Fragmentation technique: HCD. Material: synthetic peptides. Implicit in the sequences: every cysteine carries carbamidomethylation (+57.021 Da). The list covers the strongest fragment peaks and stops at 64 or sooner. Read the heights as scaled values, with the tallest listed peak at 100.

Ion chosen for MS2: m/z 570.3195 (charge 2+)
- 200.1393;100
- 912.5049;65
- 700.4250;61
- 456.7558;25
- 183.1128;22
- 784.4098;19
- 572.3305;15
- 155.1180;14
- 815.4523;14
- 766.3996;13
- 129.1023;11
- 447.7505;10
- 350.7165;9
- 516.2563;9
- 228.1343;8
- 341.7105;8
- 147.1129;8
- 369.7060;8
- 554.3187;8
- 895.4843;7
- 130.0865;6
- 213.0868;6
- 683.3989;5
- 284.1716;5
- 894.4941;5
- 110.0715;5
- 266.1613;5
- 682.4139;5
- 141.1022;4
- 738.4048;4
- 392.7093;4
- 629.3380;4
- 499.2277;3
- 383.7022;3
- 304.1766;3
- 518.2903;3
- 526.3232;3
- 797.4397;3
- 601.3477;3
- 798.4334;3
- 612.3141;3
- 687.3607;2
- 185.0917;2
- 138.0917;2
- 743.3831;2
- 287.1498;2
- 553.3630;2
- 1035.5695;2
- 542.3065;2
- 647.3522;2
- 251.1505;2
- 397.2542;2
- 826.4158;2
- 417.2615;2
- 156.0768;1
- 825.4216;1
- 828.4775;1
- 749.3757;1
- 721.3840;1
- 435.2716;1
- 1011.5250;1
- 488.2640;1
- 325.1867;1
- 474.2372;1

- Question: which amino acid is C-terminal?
  K, lysine.

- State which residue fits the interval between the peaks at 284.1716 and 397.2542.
  The spacing comes out at 113.0826. That corresponds to leucine or isoleucine (L/I), residue mass 113.0841.

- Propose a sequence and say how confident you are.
  NLPDFRIHK [0.99]

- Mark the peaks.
  110.0715 → immonium H
129.1023 → y1-H2O
130.0865 → y1-NH3
147.1129 → y1
185.0917 → PD-CO internal
200.1393 → a2
213.0868 → PD internal
228.1343 → b2
251.1505 → IH internal
266.1613 → y2-H2O
284.1716 → y2
304.1766 → FR internal
325.1867 → b3
350.7165 → y5++
397.2542 → y3
417.2615 → FRI internal
447.7505 → y7-H2O++
456.7558 → y7++
488.2640 → b8-H2O++
516.2563 → PDFR internal
554.3187 → FRIH internal
629.3380 → PDFRI internal
683.3989 → y5-NH3
700.4250 → y5
743.3831 → b6
766.3996 → PDFRIH internal
797.4397 → y6-H2O
815.4523 → y6
894.4941 → y7-H2O
895.4843 → y7-NH3
912.5049 → y7

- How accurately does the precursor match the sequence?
  The calculated m/z comes out at 570.3196, for an error of -0.2 ppm.

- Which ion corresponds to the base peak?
  You are looking at a2 at m/z 200.1393, which corresponds to the first 2 residues (NL), charge 1+, minus CO.

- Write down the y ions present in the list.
  y1, y2, y3, y5, y6 and y7.

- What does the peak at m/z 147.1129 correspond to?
  Peak m/z 147.1129 -> y1: the last residue (K), charge 1+.